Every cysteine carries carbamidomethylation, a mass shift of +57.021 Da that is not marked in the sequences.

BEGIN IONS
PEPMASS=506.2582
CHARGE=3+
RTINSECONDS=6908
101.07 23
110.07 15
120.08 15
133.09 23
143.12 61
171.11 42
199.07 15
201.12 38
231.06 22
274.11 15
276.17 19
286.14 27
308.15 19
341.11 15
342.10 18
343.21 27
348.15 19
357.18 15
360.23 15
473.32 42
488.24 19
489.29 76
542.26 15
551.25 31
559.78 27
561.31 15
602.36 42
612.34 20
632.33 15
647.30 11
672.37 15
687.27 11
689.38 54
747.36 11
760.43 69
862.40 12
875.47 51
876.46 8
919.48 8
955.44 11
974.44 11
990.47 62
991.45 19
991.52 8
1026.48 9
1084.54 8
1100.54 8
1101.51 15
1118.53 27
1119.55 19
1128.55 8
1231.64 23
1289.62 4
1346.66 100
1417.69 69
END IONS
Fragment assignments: 143.12 = a2 | 171.11 = b2 | 231.06 = internal DD | 286.14 = b3 | 343.21 = y3-NH3 | 357.18 = internal DIQ | 360.23 = y3 | 473.32 = y4 | 551.25 = y10-NH3(2+) | 559.78 = y10(2+) | 602.36 = y5 | 672.37 = y6-NH3 | 689.38 = y6 | 760.43 = y7 | 875.47 = y8 | 990.47 = y9 | 1100.54 = y10-H2O | 1101.51 = y10-NH3 | 1118.53 = y10 | 1231.64 = y11 | 1346.66 = y12 | 1417.69 = y13
Match: VADIQDDASELRGK, secure, 99%
Modifications: none
Cleavages seen: 11 of 13
Precursor neutral mass: 1515.753 Da
Residues whose order the peaks leave open: R12-K14

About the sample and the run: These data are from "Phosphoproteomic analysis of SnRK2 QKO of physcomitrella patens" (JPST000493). Sample conditions: organism: Physcomitrella patens. Proteins were subjected to digestion with trypsin. Data acquired on TripleTOF 5600.